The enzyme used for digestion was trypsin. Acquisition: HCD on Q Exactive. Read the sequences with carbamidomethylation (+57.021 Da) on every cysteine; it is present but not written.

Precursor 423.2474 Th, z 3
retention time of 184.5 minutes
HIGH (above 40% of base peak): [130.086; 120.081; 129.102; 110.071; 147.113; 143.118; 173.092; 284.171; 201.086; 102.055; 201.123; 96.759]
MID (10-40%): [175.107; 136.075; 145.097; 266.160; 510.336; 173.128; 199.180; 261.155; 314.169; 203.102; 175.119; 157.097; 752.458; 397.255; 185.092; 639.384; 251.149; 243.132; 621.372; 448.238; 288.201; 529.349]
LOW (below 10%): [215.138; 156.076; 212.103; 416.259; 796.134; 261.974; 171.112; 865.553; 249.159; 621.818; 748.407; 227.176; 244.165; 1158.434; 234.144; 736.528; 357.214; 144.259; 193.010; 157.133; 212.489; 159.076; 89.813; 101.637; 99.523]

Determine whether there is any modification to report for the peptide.
No modifications to list.

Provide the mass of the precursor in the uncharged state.
1266.720 Da, the result of (m/z minus 1.00728) times 3.

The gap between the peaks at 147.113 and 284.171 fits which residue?
For a gap of 137.058, the match is histidine (H), with residue mass 137.059.

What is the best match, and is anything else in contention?
TTAELLEIIHK
How sure: 99%

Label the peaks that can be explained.
Imm-E = 102.055, Imm-H = 110.071, y_1-H2O = 129.102, y_1-NH3 = 130.086, y_1 = 147.113, a_2 = 175.107, b_2-H2O = 185.092, b_2 = 203.102, y_2-H2O = 266.160, y_2 = 284.171, internal AEL = 314.169, y_3 = 397.255, y_4 = 510.336, y_5-H2O = 621.372, y_5 = 639.384, y_6 = 752.458, y_7 = 865.553

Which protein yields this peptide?
S-adenosylmethionine synthase (TRIADDRAFT_64181, B3S5D6, Trichoplax adhaerens), residues 337 to 347.

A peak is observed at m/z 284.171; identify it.
The identity of the m/z 284.171 peak is y_2: the last 2 residues (HK), charge 1+.

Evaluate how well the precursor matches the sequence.
The computed m/z is 423.2467; the error is therefore +1.6 ppm.

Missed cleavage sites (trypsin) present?
Count: 0.